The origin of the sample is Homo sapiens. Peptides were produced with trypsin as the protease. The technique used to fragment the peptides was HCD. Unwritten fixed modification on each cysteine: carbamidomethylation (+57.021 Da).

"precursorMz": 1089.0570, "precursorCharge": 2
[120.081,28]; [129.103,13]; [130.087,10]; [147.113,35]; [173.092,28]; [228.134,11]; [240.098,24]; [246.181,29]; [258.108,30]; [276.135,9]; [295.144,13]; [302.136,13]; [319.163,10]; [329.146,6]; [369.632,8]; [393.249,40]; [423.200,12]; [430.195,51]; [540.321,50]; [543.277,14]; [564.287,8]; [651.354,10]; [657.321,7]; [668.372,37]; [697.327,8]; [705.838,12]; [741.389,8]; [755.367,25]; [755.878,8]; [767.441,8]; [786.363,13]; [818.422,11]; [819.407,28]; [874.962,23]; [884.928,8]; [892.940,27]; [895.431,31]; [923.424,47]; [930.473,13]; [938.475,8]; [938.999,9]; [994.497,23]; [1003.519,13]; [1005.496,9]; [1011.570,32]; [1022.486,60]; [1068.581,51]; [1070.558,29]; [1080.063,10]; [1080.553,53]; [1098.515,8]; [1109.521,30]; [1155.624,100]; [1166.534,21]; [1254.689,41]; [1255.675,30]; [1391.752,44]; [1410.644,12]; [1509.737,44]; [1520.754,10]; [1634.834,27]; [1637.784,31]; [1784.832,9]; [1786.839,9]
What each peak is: {"imm F": 120.08, "y1-18": 129.10, "y1-17": 130.09, "y1": 147.11, "b2": 173.09, "IN internal": 228.13, "EQ-18 internal": 240.10, "y2": 246.18, "EQ internal": 258.11, "QF internal": 276.14, "FF internal": 295.14, "b3": 302.14, "AEQ internal": 329.15, "y3": 393.25, "QFF internal": 423.20, "b4": 430.20, "y4": 540.32, "b5": 543.28, "y5-17": 651.35, "b6": 657.32, "y5": 668.37, "b13-17^2": 697.33, "b13^2": 705.84, "b14^2": 755.37, "y6": 767.44, "b7": 786.36, "b15^2": 819.41, "b16^2": 892.94, "a8": 895.43, "b8": 923.42, "y16^2": 938.48, "y17-17^2": 994.50, "y8": 1011.57, "b9": 1022.49, "y9": 1068.58, "p-18^2": 1080.06, "p-17^2": 1080.55, "b10": 1109.52, "y10": 1155.62, "b11": 1166.53, "y11": 1254.69, "y12": 1391.75, "b13": 1410.64, "b14": 1509.74, "y14": 1634.83, "b15": 1637.78, "b16": 1784.83}
Shortlist:
- TAEQINEHVSGPFVQFFVK	very strong, 99%
Modified residues: none; Theoretical neutral mass: 2176.0953 Da; Mass error: +1.9 ppm; Matched intensity: 86%; Backbone bonds with an ion: 16 of 18